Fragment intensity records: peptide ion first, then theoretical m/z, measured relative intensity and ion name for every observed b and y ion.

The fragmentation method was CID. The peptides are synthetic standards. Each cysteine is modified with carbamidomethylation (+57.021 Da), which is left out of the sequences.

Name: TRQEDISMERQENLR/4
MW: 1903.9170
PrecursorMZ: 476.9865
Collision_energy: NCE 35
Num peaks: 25
201.627 1 y3++
258.156 4 b2
315.646 12 b5++
359.182 9 y8+++
372.188 40 b6++
386.215 2 b3
388.193 35 y9+++
402.246 5 y3
408.228 6 y6++
415.704 13 b7++
416.200 6 b10+++
425.887 14 y10+++
458.886 3 b11+++
464.230 9 y11+++
515.257 3 b4
531.289 1 y4
538.269 33 y8++
545.745 1 b9++
549.930 2 y13+++
581.785 100 y9++
630.284 26 b5
638.327 15 y10++
695.841 4 y11++
743.368 11 b6
830.400 3 b7

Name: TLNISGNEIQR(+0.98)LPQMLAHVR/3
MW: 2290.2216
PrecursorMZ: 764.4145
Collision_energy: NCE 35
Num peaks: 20
329.182 6 b3
442.266 5 b4
476.263 4 y8++
482.283 1 y4
529.298 3 b5
532.805 2 y9++
611.348 1 y10++
675.377 3 y11++
726.408 1 y6
731.919 5 y12++
796.440 2 y13++
853.462 2 y14++
854.466 4 y7
881.973 30 y15++
905.480 2 b16++
925.489 100 y16++
951.519 5 y8
982.031 22 y17++
1039.052 68 y18++
1064.603 1 y9

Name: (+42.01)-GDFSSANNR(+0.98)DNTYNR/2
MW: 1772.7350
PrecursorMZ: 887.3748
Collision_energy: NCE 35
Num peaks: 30
289.162 33 y2
362.135 26 b3
449.167 45 b4
452.225 63 y3
496.707 2 b9++
527.239 3 y8++
536.199 8 b5
553.273 45 y4
554.221 10 b10++
607.236 18 b6
611.242 13 b11++
663.295 11 y11++
667.316 50 y5
706.811 20 y12++
721.279 8 b7
780.345 26 y13++
782.343 100 y6
835.322 50 b8
837.859 19 y14++
939.428 57 y7
992.407 22 b9
1053.471 72 y8
1107.434 22 b10
1167.514 67 y9
1221.477 37 b11
1238.551 59 y10
1322.524 48 b12
1325.583 60 y11
1485.588 16 b13
1599.631 10 b14

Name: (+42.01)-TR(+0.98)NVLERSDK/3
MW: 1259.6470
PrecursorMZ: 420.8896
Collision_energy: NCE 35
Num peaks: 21
147.113 7 y1
175.090 2 y3++
208.100 3 b3++
253.140 6 y4++
262.140 1 y2
301.151 2 b2
317.661 2 y5++
349.172 2 y3
374.203 5 y6++
378.698 1 b6++
415.194 69 b3
456.749 5 b7++
480.759 3 y8++
500.265 3 b8++
505.273 3 y4
514.262 23 b4
557.778 100 b9++
627.346 5 b5
634.315 9 y5
747.400 2 y6
756.389 4 b6

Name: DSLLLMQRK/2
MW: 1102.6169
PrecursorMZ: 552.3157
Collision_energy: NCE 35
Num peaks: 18
203.066 3 b2
303.214 9 y2
316.150 36 b3
338.202 4 y5++
394.744 28 y6++
429.234 30 b4
431.272 24 y3
451.286 23 y7++
479.263 4 b8++
494.802 86 y8++
542.318 34 b5
562.313 67 y4
673.359 3 b6
675.397 100 y5
788.481 40 y6
801.417 1 b7
901.565 3 y7
957.519 13 b8

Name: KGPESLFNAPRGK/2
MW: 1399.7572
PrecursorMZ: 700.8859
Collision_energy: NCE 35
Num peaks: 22
395.222 2 y7++
412.219 2 b4
457.288 13 y4
472.745 1 b9++
495.280 1 y9++
528.325 11 y5
599.322 11 b11++
608.328 19 y11++
612.335 4 b6
627.833 7 b12++
636.838 100 y12++
642.368 12 y6
759.404 5 b7
789.437 22 y7
873.446 3 b8
902.521 10 y8
944.484 6 b9
989.553 16 y9
1118.595 2 y10
1215.648 2 y11
1254.659 1 b12
1272.670 10 y12

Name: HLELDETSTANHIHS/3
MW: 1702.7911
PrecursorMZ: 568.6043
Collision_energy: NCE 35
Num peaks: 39
178.600 6 y3++
190.600 2 b3++
243.109 13 y2
247.142 3 b4++
251.150 55 b2
304.151 13 y5++
339.670 5 y6++
356.193 15 y3
369.177 21 b6++
380.193 11 b3
390.193 21 y7++
419.701 26 b7++
433.709 29 y8++
463.217 19 b8++
484.233 35 y9++
493.252 45 y4
513.741 13 b9++
549.259 42 b10++
606.281 13 b11++
607.295 40 y5
608.304 56 b5
662.810 23 y12++
674.810 87 b12++
678.332 50 y6
727.331 100 y13++
731.352 97 b13++
737.346 60 b6
779.379 50 y7
783.873 45 y14++
799.882 24 b14++
838.394 37 b7
866.411 39 y8
925.426 11 b8
967.459 11 y9
1026.474 3 b9
1096.502 2 y10
1097.511 3 b10
1211.529 8 y11
1461.697 2 b13

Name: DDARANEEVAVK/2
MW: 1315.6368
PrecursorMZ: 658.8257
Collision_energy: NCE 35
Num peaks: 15
246.181 2 y2
317.218 2 y3
416.287 5 y4
451.186 2 b8++
500.720 4 b9++
536.239 3 b10++
543.799 100 y10++
545.329 3 y5
601.312 15 y11++
772.322 2 b7
859.452 2 y8
901.365 8 b8
1000.433 5 b9
1071.470 12 b10
1170.539 10 b11

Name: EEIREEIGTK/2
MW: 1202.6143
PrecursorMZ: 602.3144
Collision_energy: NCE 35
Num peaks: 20
248.160 5 y2
259.092 3 b2
305.182 15 y3
416.730 3 y7++
418.266 35 y4
473.272 100 y8++
478.738 2 b8++
528.278 9 b4
529.262 8 b9++
537.793 27 y9++
547.309 7 y5
657.320 8 b5
676.351 6 y6
786.363 46 b6
832.452 4 y7
899.447 21 b7
945.536 3 y8
956.468 14 b8
1057.516 20 b9
1074.579 1 y9

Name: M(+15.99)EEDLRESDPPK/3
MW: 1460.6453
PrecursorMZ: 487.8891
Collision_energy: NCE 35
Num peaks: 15
147.113 1 y1
244.166 3 y2
277.085 3 b2
341.218 100 y3
406.128 3 b3
460.195 4 b7++
471.256 31 y8++
503.711 1 b8++
521.155 20 b4
543.277 4 y5
561.224 97 b9++
593.291 8 y10++
609.751 2 b10++
634.239 2 b5
657.812 3 y11++

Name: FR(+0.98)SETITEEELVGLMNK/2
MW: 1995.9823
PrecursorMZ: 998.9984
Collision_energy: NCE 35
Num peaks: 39
305.161 3 b2
392.193 27 b3
505.280 4 y4
516.773 2 y9++
521.235 2 b4
562.302 71 y5
612.275 2 b10++
622.283 9 b5
631.818 3 y11++
661.370 23 y6
668.817 3 b11++
688.361 1 y12++
718.351 6 b12++
735.367 8 b6
738.884 3 y13++
746.862 5 b13++
774.454 22 y7
803.404 5 y14++
836.415 6 b7
846.922 2 y15++
868.924 8 b15++
903.497 12 y8
925.464 4 y16++
925.946 3 b16++
965.457 4 b8
1032.539 30 y9
1094.500 3 b9
1161.582 25 y10
1223.543 3 b10
1262.630 100 y11
1336.627 5 b11
1375.714 22 y12
1435.695 24 b12
1476.761 13 y13
1492.717 4 b13
1605.804 19 y14
1692.836 45 y15
1736.841 6 b15
1850.884 4 b16

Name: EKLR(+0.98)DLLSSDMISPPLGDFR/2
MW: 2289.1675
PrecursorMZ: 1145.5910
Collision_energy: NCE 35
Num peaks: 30
322.187 7 y2
371.229 2 b3
494.236 6 y4
579.804 1 b10++
607.320 2 y5
645.324 1 b11++
667.824 2 y12++
704.373 7 y6
756.425 3 b6
801.425 100 y7
881.938 1 y16++
888.457 63 y8
956.541 2 b8
985.001 1 b18++
1001.541 14 y9
1043.573 3 b9
1058.535 2 b19++
1132.582 21 y10
1158.600 6 b10
1247.609 9 y11
1289.641 4 b11
1334.641 4 y12
1402.725 15 b12
1421.673 24 y13
1489.757 28 b13
1534.757 9 y14
1647.841 14 y15
1762.868 11 y16
1796.946 2 b16
1968.995 10 b18

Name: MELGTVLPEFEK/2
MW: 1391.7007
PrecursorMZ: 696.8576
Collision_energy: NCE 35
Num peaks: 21
261.090 21 b2
276.155 6 y2
374.174 13 b3
423.224 3 y3
431.196 5 b4
510.274 2 y9++
532.244 12 b5
552.266 7 y4
566.816 12 y10++
631.312 35 b6
649.319 100 y5
744.396 32 b7
762.403 73 y6
841.449 2 b8
861.472 52 y7
962.519 18 y8
1019.541 44 y9
1117.560 3 b10
1132.625 39 y10
1246.602 11 b11
1261.667 1 y11